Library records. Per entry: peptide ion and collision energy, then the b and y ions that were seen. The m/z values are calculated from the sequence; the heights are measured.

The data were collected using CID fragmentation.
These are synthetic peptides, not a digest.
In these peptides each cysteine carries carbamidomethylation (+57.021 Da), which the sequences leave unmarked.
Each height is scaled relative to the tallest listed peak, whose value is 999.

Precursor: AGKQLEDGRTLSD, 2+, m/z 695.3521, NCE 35
[
[221.077, 30] "y2"
[257.161, 80] "b3"
[314.177, 10] "b6²⁺"
[334.161, 10] "y3"
[371.690, 30] "b7²⁺"
[385.219, 310] "b4"
[400.201, 20] "b8²⁺"
[435.209, 40] "y4"
[446.704, 10] "y8²⁺"
[478.251, 60] "b9²⁺"
[498.303, 260] "b5"
[528.775, 90] "b10²⁺"
[567.275, 80] "y10²⁺"
[585.317, 739] "b11²⁺"
[591.310, 100] "y5"
[627.346, 290] "b6"
[628.833, 799] "b12²⁺"
[631.323, 509] "y11²⁺"
[648.331, 999] "y6"
[659.833, 230] "y12²⁺"
[742.373, 609] "b7"
[763.358, 689] "y7"
[799.394, 40] "b8"
[892.401, 779] "y8"
[955.496, 170] "b9"
[1005.485, 899] "y9"
[1056.543, 60] "b10"
[1133.543, 370] "y10"
[1169.627, 70] "b11"
]

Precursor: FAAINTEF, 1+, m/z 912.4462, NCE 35
[
[290.150, 59] "b3"
[295.129, 12] "y2"
[396.177, 24] "y3"
[403.234, 82] "b4"
[510.219, 212] "y4"
[517.277, 188] "b5"
[618.325, 259] "b6"
[623.304, 176] "y5"
[694.341, 94] "y6"
[747.367, 999] "b7"
[765.378, 71] "y7"
]

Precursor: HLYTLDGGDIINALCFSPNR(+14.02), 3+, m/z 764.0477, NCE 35
[
[244.135, 10] "y4²⁺"
[251.150, 20] "b2"
[303.178, 20] "y2"
[397.684, 70] "y6²⁺"
[400.230, 669] "y3"
[414.214, 20] "b3"
[454.226, 80] "y7²⁺"
[486.725, 20] "b9²⁺"
[487.262, 829] "y4"
[489.745, 40] "y8²⁺"
[515.261, 10] "b4"
[543.267, 90] "b10²⁺"
[546.766, 60] "y9²⁺"
[599.809, 140] "b11²⁺"
[603.308, 60] "y10²⁺"
[628.345, 70] "b5"
[634.331, 440] "y5"
[656.830, 80] "b12²⁺"
[659.850, 50] "y11²⁺"
[692.349, 839] "b13²⁺"
[717.364, 70] "y12²⁺"
[743.372, 110] "b6"
[745.875, 200] "y13²⁺"
[748.891, 709] "b14²⁺"
[774.385, 10] "y14²⁺"
[794.361, 639] "y6"
[800.394, 90] "b7"
[828.906, 230] "b15²⁺"
[831.899, 10] "y15²⁺"
[857.415, 110] "b8"
[888.441, 80] "y16²⁺"
[902.440, 809] "b16²⁺"
[907.445, 300] "y7"
[938.965, 20] "y17²⁺"
[945.956, 999] "b17²⁺"
[972.442, 100] "b9"
[978.483, 80] "y8"
[994.483, 10] "b18²⁺"
[1020.496, 30] "y18²⁺"
[1051.504, 70] "b19²⁺"
[1077.038, 10] "y19²⁺"
[1085.526, 180] "b10"
[1092.526, 220] "y9"
[1198.610, 110] "b11"
[1205.609, 20] "y10"
[1312.653, 40] "b12"
[1383.690, 50] "b13"
[1496.774, 40] "b14"
]